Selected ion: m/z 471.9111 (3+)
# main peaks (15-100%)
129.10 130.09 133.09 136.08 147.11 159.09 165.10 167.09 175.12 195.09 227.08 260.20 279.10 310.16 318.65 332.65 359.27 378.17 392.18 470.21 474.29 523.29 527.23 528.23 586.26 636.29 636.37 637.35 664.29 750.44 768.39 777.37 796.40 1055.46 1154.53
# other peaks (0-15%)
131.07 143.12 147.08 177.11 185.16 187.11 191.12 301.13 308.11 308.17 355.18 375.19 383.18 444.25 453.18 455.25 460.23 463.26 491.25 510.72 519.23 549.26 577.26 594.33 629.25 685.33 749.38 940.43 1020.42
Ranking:
1. DK(bio)GHIYDVLK: 0.75
Measured neutral mass: 1412.711 Da
Ions assigned:
129.10  y1-H2O+
130.09  y1-NH3+
136.08  imm Y
147.11  y1+
167.09  int. GH-CO
195.09  int. GH
260.20  y2+
279.10  int. YD
308.17  int. GHI
332.65  b4++
359.27  y3+
378.17  int. YDV
392.18  int. IYD
444.25  y7++
453.18  b2-NH3+
470.21  b2+
474.29  y4+
491.25  int. IYDV
519.23  b7-H2O++
527.23  b3+
528.23  b7++
549.26  int. K(bio)GH
636.29  a4+
637.35  y5+
664.29  b4+
749.38  a5+
750.44  y6+
777.37  b5+
940.43  b6+
1055.46  b7+
1154.53  b8+

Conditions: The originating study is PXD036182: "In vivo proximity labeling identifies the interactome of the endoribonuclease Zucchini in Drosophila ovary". The sample was obtained from Drosophila melanogaster. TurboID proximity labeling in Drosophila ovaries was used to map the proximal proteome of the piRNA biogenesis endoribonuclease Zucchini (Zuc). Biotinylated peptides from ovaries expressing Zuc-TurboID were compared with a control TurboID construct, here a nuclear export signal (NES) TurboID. Recorded for this sample: material: ovary; genotype: transgenic Zucchini-TurboID; treatment: bait: Zucchini-TurboID; extract: streptavidin-enriched biotinylated peptides. The digestion used trypsin. Mass spectrometer: Orbitrap Eclipse. Fragmentation method: HCD.